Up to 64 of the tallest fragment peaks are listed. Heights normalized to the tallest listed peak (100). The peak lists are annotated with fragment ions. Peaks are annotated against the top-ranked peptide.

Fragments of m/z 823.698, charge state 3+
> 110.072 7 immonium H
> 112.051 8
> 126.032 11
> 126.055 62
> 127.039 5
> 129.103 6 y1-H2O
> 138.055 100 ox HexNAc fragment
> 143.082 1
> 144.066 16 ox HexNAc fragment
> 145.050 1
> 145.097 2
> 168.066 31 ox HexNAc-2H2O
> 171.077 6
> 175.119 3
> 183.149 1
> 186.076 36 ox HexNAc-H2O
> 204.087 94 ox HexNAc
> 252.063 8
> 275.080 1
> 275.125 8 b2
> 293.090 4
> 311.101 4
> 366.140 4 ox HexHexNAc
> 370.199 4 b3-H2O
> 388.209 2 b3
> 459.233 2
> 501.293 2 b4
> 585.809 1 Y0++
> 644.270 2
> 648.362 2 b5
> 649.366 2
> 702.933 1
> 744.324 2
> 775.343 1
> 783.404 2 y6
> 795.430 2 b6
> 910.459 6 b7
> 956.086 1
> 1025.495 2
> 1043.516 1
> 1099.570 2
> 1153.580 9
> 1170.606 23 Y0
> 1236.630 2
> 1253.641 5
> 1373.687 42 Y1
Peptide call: HHILFFDN[+1298.4760]K (probable, 90%)
Mods: an N-glycan of composition HexNAc4Hex3 on N8
Formula: C106H161N19O48
Calculated monoisotopic mass: 2468.0741 Da
Matched intensity: 72%
Organism: Exaiptasia diaphana
Stretches of unproven order: N8-K9

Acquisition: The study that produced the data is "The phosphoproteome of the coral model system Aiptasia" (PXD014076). Species sampled: Exaiptasia diaphana. Experimental condition: material: whole anemones; extract: TiO2 phosphopeptide enrichment after high pH fractionation. Proteins were digested with trypsin. Peaks come from MaxQuant's processed lists, in which most multiply charged fragments are given as 1+.